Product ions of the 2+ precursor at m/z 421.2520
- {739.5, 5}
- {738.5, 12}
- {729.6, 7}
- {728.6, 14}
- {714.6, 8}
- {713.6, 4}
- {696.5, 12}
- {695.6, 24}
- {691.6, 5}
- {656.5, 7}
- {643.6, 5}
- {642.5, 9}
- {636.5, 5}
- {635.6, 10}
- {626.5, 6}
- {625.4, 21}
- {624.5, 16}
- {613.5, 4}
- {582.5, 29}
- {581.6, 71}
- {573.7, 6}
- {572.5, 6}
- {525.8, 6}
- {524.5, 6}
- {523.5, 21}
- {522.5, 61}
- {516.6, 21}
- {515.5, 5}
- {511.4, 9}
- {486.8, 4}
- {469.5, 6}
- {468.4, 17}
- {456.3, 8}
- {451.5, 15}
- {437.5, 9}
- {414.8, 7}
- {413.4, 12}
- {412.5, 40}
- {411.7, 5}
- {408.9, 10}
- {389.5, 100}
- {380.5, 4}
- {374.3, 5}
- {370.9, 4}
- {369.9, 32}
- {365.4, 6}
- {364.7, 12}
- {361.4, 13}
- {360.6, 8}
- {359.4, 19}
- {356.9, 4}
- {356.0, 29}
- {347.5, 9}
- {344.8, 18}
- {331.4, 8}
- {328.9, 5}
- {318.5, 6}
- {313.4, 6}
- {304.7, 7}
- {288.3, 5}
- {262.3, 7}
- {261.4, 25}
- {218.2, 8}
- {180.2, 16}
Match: LM(ox)IHIAK
P(correct): 99%
Chemical formula: C38H68N10O9S
Calculated monoisotopic mass: 840.4891 Da
Explained intensity: 32%
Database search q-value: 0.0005
Observed mass: 840.489 Da
Identified fragments:
- {739.5, 5} unknown
- {738.5, 12} unknown
- {729.6, 7} y6 13C
- {728.6, 14} y6
- {714.6, 8} unknown
- {713.6, 4} unknown
- {696.5, 12} b6 13C
- {695.6, 24} b6
- {691.6, 5} unknown
- {656.5, 7} unknown
- {643.6, 5} unknown
- {642.5, 9} unknown
- {636.5, 5} unknown
- {635.6, 10} unknown
- {626.5, 6} unknown
- {625.4, 21} unknown
- {624.5, 16} b5
- {613.5, 4} unknown
- {582.5, 29} y5 13C
- {581.6, 71} y5
- {573.7, 6} unknown
- {572.5, 6} unknown
- {525.8, 6} unknown
- {524.5, 6} unknown
- {523.5, 21} unknown
- {522.5, 61} unknown
- {516.6, 21} unknown
- {515.5, 5} unknown
- {511.4, 9} b4
- {486.8, 4} unknown
- {469.5, 6} y4 13C
- {468.4, 17} y4
- {456.3, 8} unknown
- {451.5, 15} unknown
- {437.5, 9} unknown
- {414.8, 7} unknown
- {413.4, 12} unknown
- {412.5, 40} p-H2O++
- {411.7, 5} unknown
- {408.9, 10} unknown
- {389.5, 100} unknown
- {380.5, 4} unknown
- {374.3, 5} b3
- {370.9, 4} unknown
- {369.9, 32} unknown
- {365.4, 6} unknown
- {364.7, 12} unknown
- {361.4, 13} unknown
- {360.6, 8} unknown
- {359.4, 19} unknown
- {356.9, 4} unknown
- {356.0, 29} unknown
- {347.5, 9} unknown
- {344.8, 18} unknown
- {331.4, 8} y3
- {328.9, 5} unknown
- {318.5, 6} unknown
- {313.4, 6} unknown
- {304.7, 7} unknown
- {288.3, 5} unknown
- {262.3, 7} unknown
- {261.4, 25} b2
- {218.2, 8} y2
- {180.2, 16} unknown

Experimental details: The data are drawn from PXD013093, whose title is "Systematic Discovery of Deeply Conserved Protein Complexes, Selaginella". Biological source: Selaginella moellendorffii. Sample conditions: run type: fraction series; material: green tissue; extract: native protein extract, size exclusion chromatography; fraction: SEC fraction 20. The enzyme used for digestion was trypsin. Instrument: Orbitrap Fusion Lumos. Expect fragment mass errors of up to 0.5 m/z.